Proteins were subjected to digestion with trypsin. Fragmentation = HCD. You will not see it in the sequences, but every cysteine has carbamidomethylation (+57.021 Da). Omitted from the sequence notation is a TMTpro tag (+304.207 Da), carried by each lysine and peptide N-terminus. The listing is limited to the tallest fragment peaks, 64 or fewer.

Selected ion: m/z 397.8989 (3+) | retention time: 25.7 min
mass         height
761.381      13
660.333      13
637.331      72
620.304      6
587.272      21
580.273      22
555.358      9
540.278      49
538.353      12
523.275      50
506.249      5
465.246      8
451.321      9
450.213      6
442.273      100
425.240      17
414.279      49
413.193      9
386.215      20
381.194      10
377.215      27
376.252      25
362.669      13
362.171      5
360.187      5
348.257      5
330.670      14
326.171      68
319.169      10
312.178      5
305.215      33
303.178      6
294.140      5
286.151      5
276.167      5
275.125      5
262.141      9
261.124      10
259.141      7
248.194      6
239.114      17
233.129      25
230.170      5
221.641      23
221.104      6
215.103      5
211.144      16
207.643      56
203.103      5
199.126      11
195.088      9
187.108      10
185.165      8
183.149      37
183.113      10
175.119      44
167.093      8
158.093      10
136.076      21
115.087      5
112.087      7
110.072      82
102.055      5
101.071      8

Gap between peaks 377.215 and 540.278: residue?
Peak-to-peak difference 163.063; matches tyrosine (Y), residue mass 163.063.

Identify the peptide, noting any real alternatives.
HLPYTTR 99%

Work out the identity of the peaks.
[(442.27, "b1"), (110.07, "Imm-H"), (637.33, "y5"), (414.28, "a1"), (540.28, "y4"), (175.12, "y1"), (183.15, "LP-CO internal"), (305.22, "tag ion"), (377.22, "y3"), (233.13, "PY-CO internal"), (221.64, "b1²⁺"), (136.08, "Imm-Y"), (211.14, "LP internal"), (319.17, "y5²⁺"), (261.12, "PY internal"), (158.09, "y1-NH3"), (555.36, "b2"), (259.14, "y2-NH3"), (112.09, "Imm-R-NH3"), (620.30, "y5-NH3"), (362.17, "PYT internal"), (276.17, "y2"), (360.19, "y3-NH3"), (203.10, "TT internal")]

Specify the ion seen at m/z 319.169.
At m/z 319.169 the ion is y5²⁺, which denotes the last 5 residues (PYTTR), charge 2+.

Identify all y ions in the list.
y1, y2, y3, y4 and y5.

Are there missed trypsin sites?
None present.

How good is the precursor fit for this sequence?
The calculated value is m/z 397.8984, and the resulting error is +1.4 ppm.